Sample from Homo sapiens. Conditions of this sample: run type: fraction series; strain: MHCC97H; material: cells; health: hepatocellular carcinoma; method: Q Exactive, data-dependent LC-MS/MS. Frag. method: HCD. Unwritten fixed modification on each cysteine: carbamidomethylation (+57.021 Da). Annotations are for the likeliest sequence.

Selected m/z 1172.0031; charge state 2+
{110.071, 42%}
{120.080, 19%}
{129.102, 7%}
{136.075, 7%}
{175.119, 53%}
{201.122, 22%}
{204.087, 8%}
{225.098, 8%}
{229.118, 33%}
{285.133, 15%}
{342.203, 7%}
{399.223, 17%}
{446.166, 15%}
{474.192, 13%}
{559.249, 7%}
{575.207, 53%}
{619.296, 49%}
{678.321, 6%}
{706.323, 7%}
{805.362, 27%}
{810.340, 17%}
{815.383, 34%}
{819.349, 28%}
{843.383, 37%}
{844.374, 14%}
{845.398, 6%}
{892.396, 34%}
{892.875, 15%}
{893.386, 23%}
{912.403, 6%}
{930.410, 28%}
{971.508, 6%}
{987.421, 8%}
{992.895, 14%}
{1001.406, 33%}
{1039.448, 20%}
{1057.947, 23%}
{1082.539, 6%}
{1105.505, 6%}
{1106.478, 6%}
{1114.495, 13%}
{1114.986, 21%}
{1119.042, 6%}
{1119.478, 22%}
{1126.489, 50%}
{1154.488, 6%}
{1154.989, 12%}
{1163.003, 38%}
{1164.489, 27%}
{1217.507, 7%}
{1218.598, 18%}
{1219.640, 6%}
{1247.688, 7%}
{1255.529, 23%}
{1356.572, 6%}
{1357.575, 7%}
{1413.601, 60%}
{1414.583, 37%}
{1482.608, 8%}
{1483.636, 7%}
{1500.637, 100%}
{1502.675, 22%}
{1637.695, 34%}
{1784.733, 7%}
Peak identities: 110.071 (H immonium), 120.080 (F immonium), 175.119 (y1), 201.122 (a2), 225.098 (int. HS), 229.118 (b2), 285.133 (int. FH), 342.203 (b3), 399.223 (b4), 559.249 (b5), 619.296 (y5), 678.321 (a6), 706.323 (b6), 805.362 (y7), 810.340 (y15-H2O++), 815.383 (a7), 819.349 (y15++), 843.383 (b7), 892.396 (y8), 892.875 (y16++), 912.403 (b8-H2O), 930.410 (b8), 987.421 (b9), 992.895 (y18-NH3++), 1001.406 (y18++), 1039.448 (y9), 1057.947 (y19++), 1105.505 (y20-H2O++), 1114.495 (y20++), 1126.489 (y10), 1163.003 (precursor-H2O++), 1217.507 (b11), 1255.529 (y11), 1356.572 (y12), 1357.575 (y12 13C), 1413.601 (y13), 1482.608 (y14-H2O), 1483.636 (y14-NH3), 1500.637 (y14), 1637.695 (y15), 1784.733 (y16)
First choice: DLLGCFHSGTESFSGEGCQVR
Confidence: firm
Other candidates: none in contention
Modifications: only the fixed ones | Formula: C97H147N29O35S2 | Explained intensity: 74% | Organism: Homo sapiens | Neutral mass: 2341.992 Da | Order taken from the database: G15-E16, G17-V20